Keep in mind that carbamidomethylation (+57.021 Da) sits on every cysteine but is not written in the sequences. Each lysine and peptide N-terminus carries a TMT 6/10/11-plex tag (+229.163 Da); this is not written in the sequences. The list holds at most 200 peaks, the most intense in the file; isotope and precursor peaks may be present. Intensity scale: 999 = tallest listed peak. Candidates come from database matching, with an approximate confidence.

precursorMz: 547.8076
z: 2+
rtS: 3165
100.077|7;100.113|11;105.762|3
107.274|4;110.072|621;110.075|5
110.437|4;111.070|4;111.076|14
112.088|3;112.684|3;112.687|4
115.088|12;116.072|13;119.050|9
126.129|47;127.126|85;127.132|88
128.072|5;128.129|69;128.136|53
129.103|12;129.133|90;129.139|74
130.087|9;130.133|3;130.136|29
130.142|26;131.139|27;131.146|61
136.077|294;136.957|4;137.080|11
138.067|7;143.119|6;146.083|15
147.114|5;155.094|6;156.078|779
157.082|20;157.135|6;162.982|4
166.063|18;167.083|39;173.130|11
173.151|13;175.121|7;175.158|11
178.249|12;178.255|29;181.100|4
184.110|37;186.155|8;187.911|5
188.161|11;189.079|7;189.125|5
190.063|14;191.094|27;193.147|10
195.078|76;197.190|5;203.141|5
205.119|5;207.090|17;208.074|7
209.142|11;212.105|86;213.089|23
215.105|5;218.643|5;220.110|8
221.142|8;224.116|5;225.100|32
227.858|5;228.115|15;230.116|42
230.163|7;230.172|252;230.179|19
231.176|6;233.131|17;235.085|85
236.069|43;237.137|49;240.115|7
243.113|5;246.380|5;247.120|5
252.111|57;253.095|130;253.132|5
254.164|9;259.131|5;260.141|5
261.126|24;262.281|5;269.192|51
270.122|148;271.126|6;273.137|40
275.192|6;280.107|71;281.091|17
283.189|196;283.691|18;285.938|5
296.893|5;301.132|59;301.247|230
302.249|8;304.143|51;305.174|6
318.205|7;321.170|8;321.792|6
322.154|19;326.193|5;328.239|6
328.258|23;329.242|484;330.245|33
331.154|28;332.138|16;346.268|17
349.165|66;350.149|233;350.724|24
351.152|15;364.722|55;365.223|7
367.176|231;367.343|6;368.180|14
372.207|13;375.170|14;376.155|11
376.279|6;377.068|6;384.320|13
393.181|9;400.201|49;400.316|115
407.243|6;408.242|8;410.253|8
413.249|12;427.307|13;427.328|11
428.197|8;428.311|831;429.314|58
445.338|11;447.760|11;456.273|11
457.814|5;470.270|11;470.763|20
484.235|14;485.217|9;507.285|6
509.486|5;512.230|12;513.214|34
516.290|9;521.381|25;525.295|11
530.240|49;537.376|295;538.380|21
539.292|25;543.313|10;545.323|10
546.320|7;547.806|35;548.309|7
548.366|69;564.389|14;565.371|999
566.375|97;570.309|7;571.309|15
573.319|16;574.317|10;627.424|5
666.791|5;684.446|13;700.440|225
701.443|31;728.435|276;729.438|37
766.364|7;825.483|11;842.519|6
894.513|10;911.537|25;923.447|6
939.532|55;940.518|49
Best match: VVHYPNH
Probability correct: 0.98
Molecular formula: C48[13C]4H76N13[15N]O12
Calculated monoisotopic mass: 1093.5872 Da
Intensity explained: 80%
Precursor neutral mass: 1093.601 Da
Matched peaks:
imm. H 110.072
tag reporter 126.129
tag reporter 127.126
tag reporter 127.132
tag reporter 128.129
tag reporter 128.136
tag reporter 129.133
tag reporter 129.139
tag reporter 130.133
tag reporter 130.136
tag reporter 130.142
tag reporter 131.139
tag reporter 131.146
imm. Y 136.077
imm. Y isotope 137.080
y1-H2O 138.067
y1 156.078
y1 isotope 157.082
int(PN-CO) 184.110
int(VH-CO) 209.142
int(PN) 212.105
whole tag 230.172
whole tag isotope 231.176
int(YP-CO) 233.131
int(VH) 237.137
y2-H2O 252.111
y2-NH3 253.095
int(YP) 261.126
y2 270.122
y2 isotope 271.126
int(HY-CO) 273.137
int(HY) 301.132
a1 301.247
a1 isotope 302.249
b1 329.242
b1 isotope 330.245
y3-H2O 349.165
y3-NH3 350.149
y3-NH3 isotope 351.152
b4++ 364.722
b4++ isotope 365.223
y3 367.176
y3 isotope 368.180
int(YPN) 375.170
int(VHY) 400.201
a2 400.316
b5++ 413.249
b2 428.311
b2 isotope 429.314
b6++ 470.270
y4-H2O 512.230
y4-NH3 513.214
y4 530.240
a3 537.376
a3 isotope 538.380
p-NH3++ 539.292
p++ 547.806
p++ isotope 548.309
b3 565.371
b3 isotope 566.375
a4 700.440
a4 isotope 701.443
b4 728.435
b4 isotope 729.438
y6 766.364
b5 825.483
a6 911.537
b6 939.532

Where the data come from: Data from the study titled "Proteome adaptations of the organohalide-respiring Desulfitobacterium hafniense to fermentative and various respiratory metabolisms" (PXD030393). The sample comes from Desulfitobacterium hafniense DCB-2. Sample details: strain: DCB-2; material: cells; extract: OFF-Gel peptide fraction; fraction: 10. Protein cleavage by trypsin. Acquired on Orbitrap Fusion Lumos with HCD.